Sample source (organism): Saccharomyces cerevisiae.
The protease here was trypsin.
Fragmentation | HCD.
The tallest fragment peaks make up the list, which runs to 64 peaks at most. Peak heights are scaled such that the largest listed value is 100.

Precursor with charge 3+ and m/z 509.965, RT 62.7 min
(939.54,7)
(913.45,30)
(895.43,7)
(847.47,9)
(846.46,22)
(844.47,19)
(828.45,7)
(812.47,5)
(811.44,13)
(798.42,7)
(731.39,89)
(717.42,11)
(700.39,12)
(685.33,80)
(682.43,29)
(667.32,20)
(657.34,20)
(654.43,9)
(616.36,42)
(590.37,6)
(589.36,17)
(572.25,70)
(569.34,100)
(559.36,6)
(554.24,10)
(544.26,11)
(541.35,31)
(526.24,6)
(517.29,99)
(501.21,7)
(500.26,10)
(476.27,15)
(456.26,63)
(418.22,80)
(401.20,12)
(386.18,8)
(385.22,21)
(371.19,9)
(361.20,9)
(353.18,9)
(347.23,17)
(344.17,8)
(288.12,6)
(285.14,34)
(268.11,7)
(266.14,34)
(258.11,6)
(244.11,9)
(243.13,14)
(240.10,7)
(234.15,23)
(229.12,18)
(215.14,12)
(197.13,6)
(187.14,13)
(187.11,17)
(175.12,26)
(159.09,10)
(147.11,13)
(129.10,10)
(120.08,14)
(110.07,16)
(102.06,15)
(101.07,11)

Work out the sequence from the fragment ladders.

The precursor m/z of 509.965 at charge 3+ translates to a neutral mass of 1526.873 Da.

In the y series, reading runs from the C-terminus and begins at water plus a proton (19.018):
y1 147.11: +128.09 = K
y2 234.15: +87.04 = S
y3 347.23: +113.08 = L/I
y4 476.27: +129.04 = E
y5 589.36: +113.09 = L/I
y6 717.42: +128.06 = Q
y7 846.46: +129.04 = E
Going from the last y ion to the whole peptide (MH+): 681.42 = an unresolved gap

Take a proton (1.007) as the start and read the b series from the N-terminus:
b 385.22: +384.21 = an unresolved gap
b 456.26: +71.04 = A
b 569.34: +113.08 = L/I
b 682.43: +113.09 = L/I
b 939.54: +257.11 = perhaps A + W, or E + Q (order unknown)

What the steps support is [384.21 Da]ALLEQLELSK; they leave the rest open. Leu and Ile weigh the same, so both are written L.

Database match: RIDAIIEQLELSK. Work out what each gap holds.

384.21 Da is RID, whose residues add up to 384.212.
Its calculated mass is 1526.867 Da, and the precursor gives 1526.873.

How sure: high, 99%
Assigned peaks:
147.11 y1
234.15 y2
347.23 y3
476.27 y4
589.36 y5
717.42 y6
846.46 y7
385.22 b3
456.26 b4
569.34 b5
682.43 b6
939.54 b8
129.10 y1-H2O
700.39 y6-NH3
828.45 y7-H2O
541.35 a5
654.43 a6
353.18 int IEQ-H2O
371.19 int IEQ
101.07 imm. Q
102.06 imm. E